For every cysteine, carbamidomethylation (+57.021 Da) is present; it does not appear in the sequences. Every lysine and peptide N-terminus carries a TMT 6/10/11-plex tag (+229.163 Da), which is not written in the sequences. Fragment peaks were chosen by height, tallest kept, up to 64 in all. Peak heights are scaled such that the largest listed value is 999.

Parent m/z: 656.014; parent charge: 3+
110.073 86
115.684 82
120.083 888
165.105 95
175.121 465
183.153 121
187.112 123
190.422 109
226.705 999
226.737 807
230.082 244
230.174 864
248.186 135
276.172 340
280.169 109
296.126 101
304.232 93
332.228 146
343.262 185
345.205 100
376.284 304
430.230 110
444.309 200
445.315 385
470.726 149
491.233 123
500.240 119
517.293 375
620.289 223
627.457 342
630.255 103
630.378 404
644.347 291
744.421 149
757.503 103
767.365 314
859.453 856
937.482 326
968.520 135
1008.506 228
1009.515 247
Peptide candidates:
1. DATLNDVAGLFCGLDR (confidence 99%)
Elemental formula: C81[13C]4H137N22[15N]O28S; Calculated mass: 1964.9829 Da; Explained intensity: 47%; Bonds covered: 10 of 15; Measured neutral mass: 1965.020 Da
Ions assigned: F immonium at 120.08; whole tag at 230.17; b6 at 859.45; y1 at 175.12; b4 at 630.38; b3 at 517.29; y8 at 937.48; y6 at 767.37; y9 isotope at 1009.52; y9 at 1008.51; y5 at 620.29; b5 at 744.42; b1 at 345.21

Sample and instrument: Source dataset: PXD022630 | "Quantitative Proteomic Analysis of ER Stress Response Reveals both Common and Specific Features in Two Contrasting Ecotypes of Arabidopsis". Sample organism: Arabidopsis thaliana. The sample: material: whole seedlings. Proteins were digested with trypsin. Instrument: Q Exactive (fragmentation by HCD).